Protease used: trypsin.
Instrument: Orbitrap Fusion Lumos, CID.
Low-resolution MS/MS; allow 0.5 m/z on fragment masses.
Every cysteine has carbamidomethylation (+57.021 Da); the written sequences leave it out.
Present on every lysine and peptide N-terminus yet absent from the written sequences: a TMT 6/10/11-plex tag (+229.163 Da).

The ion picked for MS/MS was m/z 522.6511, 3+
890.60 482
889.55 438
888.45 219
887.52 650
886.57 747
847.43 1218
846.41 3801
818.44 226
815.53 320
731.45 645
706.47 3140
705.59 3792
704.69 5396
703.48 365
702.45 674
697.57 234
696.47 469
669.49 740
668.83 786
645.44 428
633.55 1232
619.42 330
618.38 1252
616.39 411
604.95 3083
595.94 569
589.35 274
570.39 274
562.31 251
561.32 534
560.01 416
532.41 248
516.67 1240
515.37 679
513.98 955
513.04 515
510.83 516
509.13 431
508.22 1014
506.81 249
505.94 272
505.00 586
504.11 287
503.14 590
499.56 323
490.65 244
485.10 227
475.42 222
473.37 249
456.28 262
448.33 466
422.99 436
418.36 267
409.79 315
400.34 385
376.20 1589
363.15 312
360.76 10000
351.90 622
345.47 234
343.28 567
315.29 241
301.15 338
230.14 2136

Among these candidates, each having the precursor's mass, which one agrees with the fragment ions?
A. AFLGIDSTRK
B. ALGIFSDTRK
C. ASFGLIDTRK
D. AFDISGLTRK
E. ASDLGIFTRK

The answer is A, AFLGIDSTRK. Matched ions (b and y): 14 for A, 8 for B, 8 for C, 8 for D and 8 for E.

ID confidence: high
Explained peaks: 301.15 is b1 | 360.76 is y4 2+ | 376.20 is y1 | 448.33 is b2 | 516.67 is precursor-H2O 3+ | 532.41 is y2 | 561.32 is b3 | 562.31 is b3 iso1 | 618.38 is b4 | 619.42 is b4 iso1 | 633.55 is y3 or y9 2+ | 731.45 is b5 | 846.41 is b6 | 847.43 is b6 iso1